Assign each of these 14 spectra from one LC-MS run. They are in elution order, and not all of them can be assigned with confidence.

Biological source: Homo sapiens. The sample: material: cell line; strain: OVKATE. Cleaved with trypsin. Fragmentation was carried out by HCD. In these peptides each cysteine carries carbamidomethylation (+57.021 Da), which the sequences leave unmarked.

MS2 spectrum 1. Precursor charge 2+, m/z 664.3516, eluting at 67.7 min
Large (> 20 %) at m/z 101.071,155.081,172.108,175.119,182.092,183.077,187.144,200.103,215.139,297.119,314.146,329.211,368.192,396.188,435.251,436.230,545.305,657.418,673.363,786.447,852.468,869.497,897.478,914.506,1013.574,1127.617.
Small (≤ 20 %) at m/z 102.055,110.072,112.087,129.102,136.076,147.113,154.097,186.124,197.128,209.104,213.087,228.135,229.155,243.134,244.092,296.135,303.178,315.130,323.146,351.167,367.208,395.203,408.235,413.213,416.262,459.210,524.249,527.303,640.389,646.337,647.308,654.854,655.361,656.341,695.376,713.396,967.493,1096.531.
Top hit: QANVQIQEIQR at M+1
Chance of being right: 90%
Interpreted peaks: {"y7": 914.506, "y1": 175.119, "y6": 786.447, "y5": 673.363, "int(EI-CO)": 215.139, "b3-NH3": 297.119, "y9": 1127.617, "b2": 200.103, "b4-NH3": 396.188, "a1": 101.071, "b2-H2O": 182.092, "y4": 545.305, "b2-NH3": 183.077, "a2": 172.108, "b3": 314.146, "y8": 1013.574, "y7-NH3": 897.478, "y3": 416.262, "y2": 303.178, "b3-H2O": 296.135, "R-NH3 immonium": 112.087, "prec-H2O^2 13C": 655.361, "prec-H2O^2": 654.854, "int(VQ)": 228.135, "E immonium": 102.055, "b4": 413.213, "b4-H2O": 395.203, "int(EI)": 243.134, "b5-NH3": 524.249, "y5-NH3": 656.341}

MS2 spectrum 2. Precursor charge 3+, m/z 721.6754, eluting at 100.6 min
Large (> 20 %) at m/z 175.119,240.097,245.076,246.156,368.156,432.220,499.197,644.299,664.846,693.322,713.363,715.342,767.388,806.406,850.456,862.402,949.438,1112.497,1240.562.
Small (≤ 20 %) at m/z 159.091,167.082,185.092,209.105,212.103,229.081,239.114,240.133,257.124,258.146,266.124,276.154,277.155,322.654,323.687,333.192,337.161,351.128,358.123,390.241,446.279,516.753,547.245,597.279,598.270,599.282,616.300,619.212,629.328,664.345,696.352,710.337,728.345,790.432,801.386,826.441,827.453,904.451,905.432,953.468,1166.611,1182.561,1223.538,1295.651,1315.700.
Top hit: QQQMVVAHQYSFAPDGEAR at M+1
Chance of being right: 90%
Interpreted peaks: {"y6": 644.299, "b3-NH3": 368.156, "y4": 432.220, "y10": 1112.497, "y9": 949.438, "y7": 715.342, "b2-NH3": 240.097, "y2": 246.156, "y8": 862.402, "y11": 1240.562, "b7-H2O": 767.388, "b4-NH3": 499.197, "y1": 175.119, "b2-H2O": 239.114, "b6-H2O": 696.352, "b2": 257.124, "b5-NH3": 598.270, "b5-H2O": 597.279, "y5": 547.245, "int(HQ)": 266.124, "int(AH)": 209.105, "int(AHQ)": 337.161, "y11-NH3": 1223.538, "b8-NH3": 905.432, "y6^2": 322.654, "b9-H2O^2": 516.753, "b8-H2O": 904.451}

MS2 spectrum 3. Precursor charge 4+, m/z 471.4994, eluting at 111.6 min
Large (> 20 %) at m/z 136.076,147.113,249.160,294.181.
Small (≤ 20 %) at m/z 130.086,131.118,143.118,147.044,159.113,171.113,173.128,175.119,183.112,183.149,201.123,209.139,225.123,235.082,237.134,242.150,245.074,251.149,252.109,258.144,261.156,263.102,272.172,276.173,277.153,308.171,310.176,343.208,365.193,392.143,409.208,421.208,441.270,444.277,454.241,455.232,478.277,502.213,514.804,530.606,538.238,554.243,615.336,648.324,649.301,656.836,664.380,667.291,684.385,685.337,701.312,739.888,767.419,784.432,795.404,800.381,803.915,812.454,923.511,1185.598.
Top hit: YLQSVRPLMKEEDFK
Chance of being right: 90%
Interpreted peaks: {"Y immonium": 136.076, "y2": 294.181, "a2": 249.160, "y1": 147.113, "y1-NH3": 130.086, "b13^2": 795.404, "y12^2": 739.888, "y5": 667.291, "b2": 277.153, "int(LQ)": 242.150, "int(EDF)": 392.143, "int(KEED)": 502.213, "y13^2": 803.915, "int(KE)": 258.144, "y3": 409.208, "int(DF)": 263.102, "b13^3": 530.606, "int(ED)": 245.074, "int(SVR)": 343.208}

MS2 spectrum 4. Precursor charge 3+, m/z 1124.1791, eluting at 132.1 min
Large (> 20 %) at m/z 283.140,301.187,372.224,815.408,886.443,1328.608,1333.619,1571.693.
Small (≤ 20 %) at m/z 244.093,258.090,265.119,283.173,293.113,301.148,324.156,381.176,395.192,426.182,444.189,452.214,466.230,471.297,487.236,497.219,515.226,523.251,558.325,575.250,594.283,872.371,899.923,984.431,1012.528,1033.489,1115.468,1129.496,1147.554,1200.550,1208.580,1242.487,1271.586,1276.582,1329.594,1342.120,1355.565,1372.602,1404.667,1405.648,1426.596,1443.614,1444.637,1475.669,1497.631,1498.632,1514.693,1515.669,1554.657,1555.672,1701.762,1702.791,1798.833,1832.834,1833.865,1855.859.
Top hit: QDPGTDRTEDSGLAAGPPEAAGENFAPCSVAPGK at M+1
Chance of being right: 90%
Interpreted peaks: {"y3": 301.187, "y8": 815.408, "y4": 372.224, "b16": 1571.693, "y9": 886.443, "y13": 1333.619, "b15": 1514.693, "b16-NH3 13C": 1555.672, "int(PCSVA)": 515.226, "y14": 1404.667, "b16-NH3": 1554.657, "int(PPE)": 324.156, "y11": 1147.554, "b14": 1443.614, "b15-NH3 13C": 1498.632, "int(PPEAAG)": 523.251, "b15-NH3": 1497.631, "int(PPEA)": 395.192, "y17": 1701.762, "b14-NH3": 1426.596, "int(PPEAA)": 466.230, "y12": 1276.582, "y18^2": 899.923, "b10": 1115.468, "b2": 244.093, "y18": 1798.833, "y15": 1475.669, "int(GPPE)": 381.176, "b13-NH3": 1355.565, "int(PC)": 258.090, "b12-NH3": 1242.487, "b13": 1372.602, "y6": 558.325, "int(PCSV)": 444.189, "y19": 1855.859, "y5": 471.297}

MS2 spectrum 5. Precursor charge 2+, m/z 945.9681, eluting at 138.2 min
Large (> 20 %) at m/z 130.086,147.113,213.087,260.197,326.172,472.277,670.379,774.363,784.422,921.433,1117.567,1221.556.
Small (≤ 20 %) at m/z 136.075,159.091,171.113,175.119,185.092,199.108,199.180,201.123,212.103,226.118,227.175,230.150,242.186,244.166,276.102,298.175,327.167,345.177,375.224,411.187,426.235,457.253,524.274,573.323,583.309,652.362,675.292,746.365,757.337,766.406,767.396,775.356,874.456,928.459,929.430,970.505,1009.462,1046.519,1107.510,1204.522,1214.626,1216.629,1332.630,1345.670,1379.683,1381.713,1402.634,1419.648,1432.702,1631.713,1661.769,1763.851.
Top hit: KTDNSEVFWNPTPDIK
Chance of being right: 99%
Interpreted peaks: {"y4": 472.277, "y2": 260.197, "y6": 670.379, "y1": 147.113, "int(PD)": 213.087, "b10": 1221.556, "y7": 784.422, "b7": 774.363, "y9": 1117.567, "int(PDI)": 326.172, "y1-NH3": 130.086, "b8": 921.433, "b9": 1107.510, "y8": 970.505, "y10": 1216.629, "b12": 1419.648, "int(PT)": 199.108, "b3": 345.177, "int(PTPD)": 411.187, "int(NP)": 212.103, "b6": 675.292, "int(PT-CO)": 171.113, "W immonium": 159.091, "b7-NH3": 757.337, "b3-H2O": 327.167, "b10-NH3": 1204.522, "a7": 746.365, "int(PD-CO)": 185.092, "y3": 375.224, "y6-H2O": 652.362, "y5": 573.323, "y14": 1661.769, "b2": 230.150, "y11": 1345.670, "int(PTPDI)": 524.274, "b14": 1631.713, "y7-NH3": 767.396, "b12-NH3": 1402.634, "y12": 1432.702, "y2-H2O": 242.186, "y7-H2O": 766.406}

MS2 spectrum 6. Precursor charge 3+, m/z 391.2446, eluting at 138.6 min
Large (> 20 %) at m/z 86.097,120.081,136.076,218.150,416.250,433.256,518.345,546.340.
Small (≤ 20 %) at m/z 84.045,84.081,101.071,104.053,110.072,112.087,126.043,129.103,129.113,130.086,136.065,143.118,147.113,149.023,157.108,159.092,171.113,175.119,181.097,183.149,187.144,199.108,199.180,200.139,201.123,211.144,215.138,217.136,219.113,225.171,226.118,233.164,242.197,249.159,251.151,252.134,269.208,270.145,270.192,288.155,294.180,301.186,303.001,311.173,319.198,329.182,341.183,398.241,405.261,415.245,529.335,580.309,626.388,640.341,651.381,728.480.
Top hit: RIYIPLPTAK
Chance of being right: 99%
Interpreted peaks: {"L/I immonium": 86.097, "b4": 546.340, "y4": 416.250, "b3": 433.256, "a4": 518.345, "Y immonium": 136.076, "y2": 218.150, "y1-H2O": 129.103, "a3": 405.261, "y1": 147.113, "int(IP-CO)": 183.149, "K-NH3 immonium": 84.081, "y6": 626.388, "y3": 319.198, "y4-H2O": 398.241, "int(IP)": 211.144, "b2": 270.192, "y1-NH3": 130.086, "int(PT-H2O)": 181.097, "int(PTA-H2O)": 252.134, "int(PTA)": 270.145, "y5": 529.335, "int(PT-CO)": 171.113, "int(PT)": 199.108, "R-NH3 immonium": 112.087, "y3-H2O": 301.186, "y2-H2O": 200.139, "a2": 242.197, "y2-NH3": 201.123, "a1": 129.113, "b3-H2O": 415.245}

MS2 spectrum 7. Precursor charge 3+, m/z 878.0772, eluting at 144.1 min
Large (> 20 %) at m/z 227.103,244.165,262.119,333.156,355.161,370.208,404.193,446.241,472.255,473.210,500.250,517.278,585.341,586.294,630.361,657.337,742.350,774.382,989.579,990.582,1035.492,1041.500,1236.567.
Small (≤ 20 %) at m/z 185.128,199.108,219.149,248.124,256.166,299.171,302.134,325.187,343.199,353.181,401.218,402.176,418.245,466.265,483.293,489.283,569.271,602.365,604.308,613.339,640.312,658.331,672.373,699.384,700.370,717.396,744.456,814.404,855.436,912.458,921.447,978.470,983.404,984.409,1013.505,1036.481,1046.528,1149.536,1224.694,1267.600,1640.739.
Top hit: PREPFDLGEPEQSNGGFPCTTAPK at M+1
Chance of being right: 90%
Interpreted peaks: {"b9": 1041.500, "y7": 774.382, "b6": 742.350, "y2": 244.165, "int(GGF)": 262.119, "int(PEQ)": 355.161, "y10": 1035.492, "y12": 1236.567, "b11": 1267.600, "b7": 855.436, "b8": 912.458, "a9": 1013.505, "y11": 1149.536, "y9": 978.470, "y8": 921.447}

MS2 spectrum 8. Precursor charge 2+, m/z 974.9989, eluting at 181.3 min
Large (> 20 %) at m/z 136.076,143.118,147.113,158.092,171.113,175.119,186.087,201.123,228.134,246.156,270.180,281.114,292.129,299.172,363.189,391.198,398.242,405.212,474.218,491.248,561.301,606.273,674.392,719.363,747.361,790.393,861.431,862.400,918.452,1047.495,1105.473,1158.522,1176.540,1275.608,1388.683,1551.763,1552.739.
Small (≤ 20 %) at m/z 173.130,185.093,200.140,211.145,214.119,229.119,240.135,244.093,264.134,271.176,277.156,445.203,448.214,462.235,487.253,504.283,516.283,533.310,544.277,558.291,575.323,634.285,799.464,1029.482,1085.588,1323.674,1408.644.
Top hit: AVVQYLVEEGAAIDQTDK
Chance of being right: 99%
Interpreted peaks: {"y12": 1275.608, "y11": 1176.540, "y5": 606.273, "y9": 918.452, "int(VQ)": 228.134, "y13": 1388.683, "b2": 171.113, "y10": 1047.495, "a2": 143.118, "y4": 491.248, "b5": 561.301, "y7": 790.393, "y14": 1551.763, "Y immonium": 136.076, "int(VE-CO)": 201.123, "y6": 719.363, "b6": 674.392, "y1": 147.113, "y8": 861.431, "int(VQY)": 391.198, "y3": 363.189, "b3": 270.180, "y4-NH3": 474.218, "int(QY)": 292.129, "b4": 398.242, "y11-H2O": 1158.522, "int(QYL)": 405.212, "int(VE)": 229.119, "int(QY-CO)": 264.134, "int(YL)": 277.156, "y10-H2O": 1029.482, "int(DQ)": 244.093, "int(VQYL)": 504.283, "int(VQ-CO)": 200.140, "b5-NH3": 544.277, "a5": 533.310}

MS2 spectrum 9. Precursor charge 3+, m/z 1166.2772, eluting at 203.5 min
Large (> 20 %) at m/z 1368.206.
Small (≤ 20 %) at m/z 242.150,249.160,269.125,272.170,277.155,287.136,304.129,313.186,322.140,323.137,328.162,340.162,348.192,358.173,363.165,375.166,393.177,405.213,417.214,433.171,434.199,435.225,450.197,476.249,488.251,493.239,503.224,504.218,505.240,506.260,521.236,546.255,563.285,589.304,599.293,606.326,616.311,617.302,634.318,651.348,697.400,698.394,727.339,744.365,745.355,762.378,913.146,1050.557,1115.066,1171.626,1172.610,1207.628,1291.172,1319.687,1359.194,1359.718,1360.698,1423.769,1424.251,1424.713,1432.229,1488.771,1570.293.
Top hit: AQSAYLQPGPAALEGSGLASASSLSSLREPSLQPR
Chance of being right: 90%
Interpreted peaks: {"y28^2": 1368.206, "int(SAY)": 322.140, "b6": 634.318, "b4-H2O": 340.162, "b7": 762.378, "b5": 521.236, "b6-H2O": 616.311, "int(SAYL)": 435.225, "y6": 697.400, "b3": 287.136, "y29^2": 1432.229, "b4": 358.173, "y30^2": 1488.771, "b7-NH3": 745.355, "b3-H2O": 269.125, "y28-NH3^2": 1359.718, "a5": 493.239, "b6-NH3": 617.302, "y21^2": 1050.557, "b7-H2O": 744.365, "a6": 606.326, "y26^2": 1291.172, "y27^2": 1319.687, "b5-H2O": 503.224, "int(LQ)": 242.150, "int(SAY-H2O)": 304.129, "y7-NH3^2": 405.213, "int(YL)": 277.155, "y23^2": 1171.626, "b5-NH3": 504.218, "y22^2": 1115.066, "int(AYL)": 348.192, "y31^2": 1570.293, "int(YL-CO)": 249.160, "int(AYLQ)": 476.249, "int(QSAY)": 450.197, "y28-H2O^2": 1359.194, "y2": 272.170}

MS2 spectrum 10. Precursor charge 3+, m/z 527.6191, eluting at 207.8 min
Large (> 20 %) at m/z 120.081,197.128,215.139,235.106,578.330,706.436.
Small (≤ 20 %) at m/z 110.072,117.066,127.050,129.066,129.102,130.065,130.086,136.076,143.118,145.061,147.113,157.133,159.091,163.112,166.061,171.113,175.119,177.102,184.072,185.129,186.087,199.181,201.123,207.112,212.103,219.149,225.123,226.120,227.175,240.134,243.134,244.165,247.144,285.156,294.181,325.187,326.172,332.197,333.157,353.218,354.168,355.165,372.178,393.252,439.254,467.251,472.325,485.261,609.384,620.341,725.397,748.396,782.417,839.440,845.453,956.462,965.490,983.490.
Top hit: EIELIGSGGFGQVFK
Chance of being right: 90%
Interpreted peaks: {"F immonium": 120.081, "y3^2": 197.128, "y5": 578.330, "a2": 215.139, "y1": 147.113, "y1-H2O": 129.102, "b2": 243.134, "y2": 294.181, "b3-H2O": 354.168, "b2-H2O": 225.123, "b3": 372.178, "y1-NH3": 130.086, "y8": 839.440, "b4-H2O": 467.251, "y6": 725.397, "int(GQ)": 186.087, "int(VF-CO)": 219.149, "b4": 485.261, "y7": 782.417, "y3": 393.252, "int(LI-CO)": 199.181, "y10": 983.490, "int(GQV)": 285.156, "y10-H2O": 965.490, "int(GS-H2O)": 127.050, "int(GS)": 145.061, "int(IG-CO)": 143.118, "int(IG)": 171.113, "int(FGQ)": 333.157, "int(GS-CO)": 117.066, "int(LI)": 227.175, "int(VF)": 247.144}

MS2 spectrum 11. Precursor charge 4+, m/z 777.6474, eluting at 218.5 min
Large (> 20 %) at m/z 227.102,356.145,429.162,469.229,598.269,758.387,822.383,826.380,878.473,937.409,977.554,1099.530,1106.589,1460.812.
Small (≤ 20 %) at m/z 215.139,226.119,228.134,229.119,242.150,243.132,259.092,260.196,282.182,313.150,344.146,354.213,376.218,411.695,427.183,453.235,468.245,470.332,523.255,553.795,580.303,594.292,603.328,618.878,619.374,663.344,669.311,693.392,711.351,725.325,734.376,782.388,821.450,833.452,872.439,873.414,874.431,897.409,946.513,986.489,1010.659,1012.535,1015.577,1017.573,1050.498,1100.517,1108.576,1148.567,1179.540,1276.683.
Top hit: KGPAPELQGVEVALAPEELELDPMAM(ox)TQK
Chance of being right: 99%
Interpreted peaks: {"y7": 822.383, "int(PEE)": 356.145, "b9": 878.473, "b11": 1106.589, "y8": 937.409, "y7-CH4SO": 758.387, "b15": 1460.812, "int(PEELE)": 598.269, "int(PEEL)": 469.229, "y9": 1050.498, "y5": 594.292, "b11^2": 553.795, "y8-CH4SO": 873.414, "b8": 821.450, "y7^2": 411.695, "y10": 1179.540, "b4": 354.213, "b13": 1276.683, "int(GPA)": 226.119, "int(PEELEL)": 711.351, "b7": 693.392, "y6": 725.325, "y3": 376.218, "int(LAP)": 282.182, "y4": 523.255, "b12^2": 603.328, "int(APEE)": 427.183, "b6": 580.303, "int(PELQ)": 468.245}

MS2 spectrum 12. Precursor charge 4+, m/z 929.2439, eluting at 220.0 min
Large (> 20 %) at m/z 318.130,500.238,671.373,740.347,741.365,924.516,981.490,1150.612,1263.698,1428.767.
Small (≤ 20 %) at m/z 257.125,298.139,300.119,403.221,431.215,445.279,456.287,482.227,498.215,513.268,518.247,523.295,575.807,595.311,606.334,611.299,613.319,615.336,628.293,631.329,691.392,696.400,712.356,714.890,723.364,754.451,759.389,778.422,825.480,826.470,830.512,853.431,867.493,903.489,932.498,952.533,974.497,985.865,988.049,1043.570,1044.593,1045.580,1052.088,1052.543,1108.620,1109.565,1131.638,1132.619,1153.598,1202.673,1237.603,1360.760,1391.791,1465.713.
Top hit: TTDLSIQPPSTDLELQAGQLDVKLPEGPVPEGAGLK
Chance of being right: 90%
Interpreted peaks: {"y12": 1150.612, "y7": 671.373, "b5-H2O": 500.238, "y10": 924.516, "b3": 318.130, "y13": 1263.698, "b6-H2O": 613.319, "y19^2": 952.533, "b7": 759.389, "b5": 518.247, "y20^2": 988.049, "y9": 867.493, "b4": 431.215, "y29^3": 985.865, "y12^2": 575.807, "b6": 631.329, "y14": 1391.791, "b3-H2O": 300.119, "y5": 445.279, "y21-NH3^2": 1043.570, "int(QAG)": 257.125, "y22^2": 1108.620, "a4": 403.221, "y14^2": 696.400}

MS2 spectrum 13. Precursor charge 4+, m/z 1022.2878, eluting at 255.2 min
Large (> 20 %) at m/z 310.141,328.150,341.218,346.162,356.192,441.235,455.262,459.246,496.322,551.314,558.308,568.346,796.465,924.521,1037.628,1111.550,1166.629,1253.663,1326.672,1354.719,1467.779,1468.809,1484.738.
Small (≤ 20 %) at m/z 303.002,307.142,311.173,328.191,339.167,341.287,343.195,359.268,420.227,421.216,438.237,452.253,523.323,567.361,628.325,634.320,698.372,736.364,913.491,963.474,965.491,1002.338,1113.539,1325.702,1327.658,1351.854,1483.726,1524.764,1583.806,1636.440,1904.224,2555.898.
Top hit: LVQNIIQTAVDQFVRTEETATEMLTSELQTQAHVIK at M+1
Chance of being right: 90%
Interpreted peaks: {"b4": 455.262, "b5": 568.346, "y12": 1354.719, "y11": 1253.663, "b3": 341.218, "y8": 924.521, "y7": 796.465, "int(QNI)": 356.192, "y9": 1037.628, "y4": 496.322, "b5-NH3": 551.314, "y3": 359.268, "y5": 567.361, "b4-NH3": 438.237, "y12^3": 452.253, "b27^2": 1524.764, "int(IQT)": 343.195}

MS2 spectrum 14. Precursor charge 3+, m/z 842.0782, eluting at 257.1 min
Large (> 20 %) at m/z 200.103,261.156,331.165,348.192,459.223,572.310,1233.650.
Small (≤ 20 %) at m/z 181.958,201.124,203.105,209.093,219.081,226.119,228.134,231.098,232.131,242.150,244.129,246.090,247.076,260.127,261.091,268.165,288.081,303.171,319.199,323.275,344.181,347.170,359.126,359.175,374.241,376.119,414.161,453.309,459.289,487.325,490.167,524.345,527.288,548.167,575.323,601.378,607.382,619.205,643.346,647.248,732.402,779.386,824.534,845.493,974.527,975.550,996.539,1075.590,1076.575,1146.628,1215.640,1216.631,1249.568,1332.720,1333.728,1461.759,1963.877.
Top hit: LFAQ(deam)LAGDDMEVSATELMNILNK
Chance of being right: 65%
Not ruled out: LFAQLAGDDMEVSATELMNILNK at M+1 (prob. 25%)
The 1 Da shift has two readings: isotope or deamidation.
Interpreted peaks, assuming the first: {"b2": 261.156, "y11": 1233.650, "y9": 1075.590, "y3": 374.241, "y7": 845.493, "y6": 732.402, "int(GDD)": 288.081, "y5": 601.378, "y10": 1146.628, "y12 13C": 1333.728, "y8": 974.527, "int(DME)": 376.119, "y12": 1332.720, "y4": 487.325, "y2-NH3": 244.129, "int(LMN)": 359.175, "y11-NH3": 1216.631, "y11-H2O": 1215.640, "int(TEL)": 344.181, "int(LAG)": 242.150, "y13": 1461.759}